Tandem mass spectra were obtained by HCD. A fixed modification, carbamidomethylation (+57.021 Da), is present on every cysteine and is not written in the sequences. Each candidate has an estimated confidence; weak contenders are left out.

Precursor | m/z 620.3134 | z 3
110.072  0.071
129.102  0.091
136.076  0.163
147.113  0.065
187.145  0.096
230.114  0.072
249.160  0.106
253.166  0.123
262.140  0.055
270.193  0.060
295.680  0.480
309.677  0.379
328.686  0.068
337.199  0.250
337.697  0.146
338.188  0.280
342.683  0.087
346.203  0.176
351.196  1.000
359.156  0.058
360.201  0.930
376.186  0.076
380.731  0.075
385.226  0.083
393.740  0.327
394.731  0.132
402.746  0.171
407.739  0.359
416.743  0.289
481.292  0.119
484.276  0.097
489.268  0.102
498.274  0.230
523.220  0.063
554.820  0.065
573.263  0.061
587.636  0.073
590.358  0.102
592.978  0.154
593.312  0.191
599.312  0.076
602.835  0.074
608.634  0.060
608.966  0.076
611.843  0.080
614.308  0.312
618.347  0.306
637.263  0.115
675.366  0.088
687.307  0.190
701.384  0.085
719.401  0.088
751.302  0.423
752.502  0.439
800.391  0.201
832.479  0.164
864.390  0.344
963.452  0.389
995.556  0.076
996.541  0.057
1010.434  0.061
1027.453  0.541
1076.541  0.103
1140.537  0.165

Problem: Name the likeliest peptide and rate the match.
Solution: IRPNHTIYINNM[Oxidation]NDK
Certainty: near certain, 99%

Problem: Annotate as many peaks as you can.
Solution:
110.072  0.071 [immonium H]
129.102  0.091 [y1-H2O+]
136.076  0.163 [immonium Y]
147.113  0.065 [y1+]
187.145  0.096 [none]
230.114  0.072 [none]
249.160  0.106 [none]
253.166  0.123 [b2-NH3+]
262.140  0.055 [y2+]
270.193  0.060 [b2+]
295.680  0.480 [none]
309.677  0.379 [b5++]
328.686  0.068 [none]
337.199  0.250 [none]
337.697  0.146 [none]
338.188  0.280 [none]
342.683  0.087 [none]
346.203  0.176 [none]
351.196  1.000 [b6-H2O++]
359.156  0.058 [y3-NH3+]
360.201  0.930 [b6++]
376.186  0.076 [y3+]
380.731  0.075 [none]
385.226  0.083 [none]
393.740  0.327 [none]
394.731  0.132 [none]
402.746  0.171 [none]
407.739  0.359 [b7-H2O++]
416.743  0.289 [b7++]
481.292  0.119 [b4+]
484.276  0.097 [none]
489.268  0.102 [b8-H2O++]
498.274  0.230 [b8++]
523.220  0.063 [y4+]
554.820  0.065 [b9++]
573.263  0.061 [y5-CH4SO+]
587.636  0.073 [none]
590.358  0.102 [none]
592.978  0.154 [none]
593.312  0.191 [none]
599.312  0.076 [none]
602.835  0.074 [b10-H2O++]
608.634  0.060 [none]
608.966  0.076 [none]
611.843  0.080 [b10++]
614.308  0.312 [p-H2O+++]
618.347  0.306 [b5+]
637.263  0.115 [y5+]
675.366  0.088 [none]
687.307  0.190 [y6-CH4SO+]
701.384  0.085 [b6-H2O+]
719.401  0.088 [b6+]
751.302  0.423 [y6+]
752.502  0.439 [none]
800.391  0.201 [y7-CH4SO+]
832.479  0.164 [b7+]
864.390  0.344 [y7+]
963.452  0.389 [y8-CH4SO+]
995.556  0.076 [b8+]
996.541  0.057 [none]
1010.434  0.061 [y8-NH3+]
1027.453  0.541 [y8+]
1076.541  0.103 [y9-CH4SO+]
1140.537  0.165 [y9+]

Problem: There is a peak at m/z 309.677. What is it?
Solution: The peak at m/z 309.677 is b5++: the first 5 residues (IRPNH), charge 2+.